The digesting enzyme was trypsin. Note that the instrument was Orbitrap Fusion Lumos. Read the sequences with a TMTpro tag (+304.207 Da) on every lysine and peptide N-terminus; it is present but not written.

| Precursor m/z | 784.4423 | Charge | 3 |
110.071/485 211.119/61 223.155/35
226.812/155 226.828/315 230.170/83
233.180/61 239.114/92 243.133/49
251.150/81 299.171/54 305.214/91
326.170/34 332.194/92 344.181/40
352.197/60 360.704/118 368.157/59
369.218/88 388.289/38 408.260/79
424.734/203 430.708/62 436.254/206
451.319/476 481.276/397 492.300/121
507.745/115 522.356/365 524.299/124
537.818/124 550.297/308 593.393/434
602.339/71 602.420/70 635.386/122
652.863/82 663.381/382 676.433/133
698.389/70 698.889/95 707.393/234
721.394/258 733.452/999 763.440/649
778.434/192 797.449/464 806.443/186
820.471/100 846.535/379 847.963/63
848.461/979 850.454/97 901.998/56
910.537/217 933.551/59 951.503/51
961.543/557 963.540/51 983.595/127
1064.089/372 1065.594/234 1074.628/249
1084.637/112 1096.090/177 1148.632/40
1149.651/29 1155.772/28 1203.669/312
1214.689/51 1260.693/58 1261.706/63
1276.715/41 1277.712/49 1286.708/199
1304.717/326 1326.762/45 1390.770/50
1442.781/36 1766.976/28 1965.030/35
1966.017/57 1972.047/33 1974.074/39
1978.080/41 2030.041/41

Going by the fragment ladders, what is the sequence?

The precursor, m/z 784.4423 with charge state 3+, has neutral mass 2350.305 Da.

Reading from the C-terminal end, the y series starts at water plus a proton (19.018):
y1 451.319: +432.301 = K(+304.21)
y2 522.356: +71.037 = A
y3 593.393: +71.037 = A
y5 797.449: +204.056 = maybe C + T, or G + M(+15.99); order not shown
y6 910.537: +113.088 = L/I
y8 1148.632: +238.095 = maybe H + T; order not shown
y10 1390.770: +242.138 = maybe E + L/I; order not shown
Last y ion to whole peptide (MH+): 960.54 = an unassigned stretch

Here is the b series, read from the N-terminus and starting from a proton (1.007):
b1 436.254: +435.247 = M with the terminal +304.21
b2 550.297: +114.043 = N
b3 663.381: +113.084 = L/I
b5 848.461: +185.080 = maybe A + N, or G + Q; order not shown
b6 961.543: +113.082 = L/I
b7 1074.628: +113.085 = L/I
b8 1203.669: +129.041 = E
b9 1304.717: +101.048 = T

The complement of y 910.537 lies 137.07 from b 1304.717: H

Sequence with mass gaps: MNL(185.080 Da)LLETHL(204.056 Da)AAK. L = Leu or Ile.

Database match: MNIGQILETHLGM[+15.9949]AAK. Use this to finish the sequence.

- GQ: calculated 185.080, observed 185.080
- GM[+15.9949]: calculated 204.057, observed 204.056
Peptide mass: 2350.300 Da (calculated).

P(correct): 0.99
Ion assignments: 451.32 -> y1 | 522.36 -> y2 | 593.39 -> y3 | 797.45 -> y5 | 910.54 -> y6 | 524.30 -> y7^2 | 1148.63 -> y8 | 1390.77 -> y10 | 436.25 -> b1 | 550.30 -> b2 | 663.38 -> b3 | 848.46 -> b5 | 961.54 -> b6 | 1074.63 -> b7 | 1203.67 -> b8 | 1304.72 -> b9 | 721.39 -> b10^2 | 806.44 -> b12^2 | 676.43 -> y4-64 | 733.45 -> y5-64 | 846.54 -> y6-64 | 983.60 -> y7-64 | 492.30 -> y7-64^2 | 1084.64 -> y8-64 | 1326.76 -> y10-64 | 1286.71 -> b9-18 | 408.26 -> a1 | 635.39 -> a3 | 820.47 -> a5 | 933.55 -> a6 | 1276.72 -> a9 | 778.43 -> prec-18^3 | 211.12 -> int TH-28 | 223.16 -> int HL-28 | 239.11 -> int TH | 243.13 -> int LE | 251.15 -> int HL | 299.17 -> int IGQ | 326.17 -> int LET-18 | 344.18 -> int LET | 352.20 -> int THL | 368.16 -> int ETH | 110.07 -> immonium H | 305.21 -> cleaved tag | 1277.71 -> a9 isotope